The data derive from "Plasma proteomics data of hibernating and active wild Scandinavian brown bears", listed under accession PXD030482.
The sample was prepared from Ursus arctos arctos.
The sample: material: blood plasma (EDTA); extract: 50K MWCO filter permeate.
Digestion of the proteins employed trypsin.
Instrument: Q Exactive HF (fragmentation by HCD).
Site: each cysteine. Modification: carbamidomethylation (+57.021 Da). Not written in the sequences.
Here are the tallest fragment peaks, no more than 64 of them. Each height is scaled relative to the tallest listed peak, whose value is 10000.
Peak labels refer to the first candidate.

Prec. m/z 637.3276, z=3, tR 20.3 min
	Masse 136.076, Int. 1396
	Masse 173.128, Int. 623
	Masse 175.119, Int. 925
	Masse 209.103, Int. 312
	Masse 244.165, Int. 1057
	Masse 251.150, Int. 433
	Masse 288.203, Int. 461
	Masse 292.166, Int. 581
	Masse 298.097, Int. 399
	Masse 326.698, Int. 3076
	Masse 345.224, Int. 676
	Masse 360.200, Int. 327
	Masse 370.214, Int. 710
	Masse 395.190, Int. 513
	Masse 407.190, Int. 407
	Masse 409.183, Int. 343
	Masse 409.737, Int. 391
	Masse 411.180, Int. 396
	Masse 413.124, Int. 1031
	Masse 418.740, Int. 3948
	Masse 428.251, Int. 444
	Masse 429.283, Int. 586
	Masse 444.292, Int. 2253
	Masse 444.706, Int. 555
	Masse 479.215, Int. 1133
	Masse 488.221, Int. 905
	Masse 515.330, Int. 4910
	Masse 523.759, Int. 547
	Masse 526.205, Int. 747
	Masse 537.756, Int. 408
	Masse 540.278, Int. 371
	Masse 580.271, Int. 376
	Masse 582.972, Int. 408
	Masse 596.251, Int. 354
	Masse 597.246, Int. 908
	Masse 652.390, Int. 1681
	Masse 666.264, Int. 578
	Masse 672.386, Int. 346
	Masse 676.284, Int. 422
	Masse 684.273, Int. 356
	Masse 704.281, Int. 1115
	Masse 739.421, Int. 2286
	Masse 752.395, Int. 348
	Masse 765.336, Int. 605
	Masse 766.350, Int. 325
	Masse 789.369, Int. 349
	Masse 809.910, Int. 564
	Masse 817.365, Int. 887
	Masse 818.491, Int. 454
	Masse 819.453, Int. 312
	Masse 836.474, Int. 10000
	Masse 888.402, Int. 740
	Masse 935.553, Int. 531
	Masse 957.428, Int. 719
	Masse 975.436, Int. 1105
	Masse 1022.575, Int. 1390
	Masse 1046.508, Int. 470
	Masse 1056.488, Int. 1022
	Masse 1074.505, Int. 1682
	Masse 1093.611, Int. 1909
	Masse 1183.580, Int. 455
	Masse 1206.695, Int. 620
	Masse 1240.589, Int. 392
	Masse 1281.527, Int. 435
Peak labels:
175.12: y1
345.22: y3
444.29: y4
515.33: y5
652.39: y6
326.70: y6²⁺
739.42: y7
370.21: y7²⁺
836.47: y8
418.74: y8²⁺
1022.58: y10
1093.61: y11
1206.70: y12
672.39: y13²⁺
752.40: y14²⁺
809.91: y15²⁺
540.28: y15³⁺
582.97: y16³⁺
292.17: b2
407.19: b3
704.28: b5
817.37: b6
409.18: b6²⁺
888.40: b7
444.71: b7²⁺
975.44: b8
488.22: b8²⁺
1074.51: b9
537.76: b9²⁺
819.45: y8-NH3
409.74: y8-H2O²⁺
957.43: b8-H2O
479.22: b8-H2O²⁺
1056.49: b9-H2O
1240.59: b11-H2O
676.28: a5
789.37: a6
1046.51: a9
209.10: int HA
251.15: int HL
298.10: int CH
411.18: int CHL
413.12: int DCH
526.21: int DCHL
136.08: Imm-Y
Peptide call: YKDCHLASVPSHAVVAR
Conf.: high
Runners-up: none in contention
PTMs: only the fixed ones | Molecular formula: C83H132N26O24S | Monoisotopic mass: 1908.9629 Da | Cleavages seen: 15 of 16 | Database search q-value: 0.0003 | Order taken from the database: V15-A16